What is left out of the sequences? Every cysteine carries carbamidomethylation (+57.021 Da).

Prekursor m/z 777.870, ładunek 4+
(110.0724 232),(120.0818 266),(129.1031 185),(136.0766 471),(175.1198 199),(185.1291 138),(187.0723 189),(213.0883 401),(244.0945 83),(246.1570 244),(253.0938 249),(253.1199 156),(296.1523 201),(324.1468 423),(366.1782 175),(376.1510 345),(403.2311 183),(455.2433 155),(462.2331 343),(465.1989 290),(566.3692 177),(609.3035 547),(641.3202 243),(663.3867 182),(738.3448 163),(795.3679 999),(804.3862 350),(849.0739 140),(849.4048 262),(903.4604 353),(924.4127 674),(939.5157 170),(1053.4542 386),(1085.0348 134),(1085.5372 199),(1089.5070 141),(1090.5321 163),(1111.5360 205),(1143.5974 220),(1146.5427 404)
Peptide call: LMYAKRAFVHWYVGEGM[Oxidation]EEGEFSEAR
Probability: 0.45
Lower-ranked matches: LM[Oxidation]YAKRAFVHWYVGEGMEEGEFSEAR (confidence 0.45)
The fragments leave the site open.
Measured neutral mass: 3107.451 Da
Marked peaks, taking the likeliest candidate: 795.3679 = y7; 924.4127 = y8; 609.3035 = y5; 136.0766 = immonium Y; 324.1468 = int HW; 1053.4542 = y9; 462.2331 = y4; 120.0818 = immonium F; 246.1570 = y2; 110.0724 = immonium H; 296.1523 = y5-H2O(2+); 175.1198 = y1; 187.0723 = int GE; 738.3448 = y6; 455.2433 = int AFVH; 244.0945 = int GEG

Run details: The specimen is from Homo sapiens. Spectra were acquired by HCD fragmentation.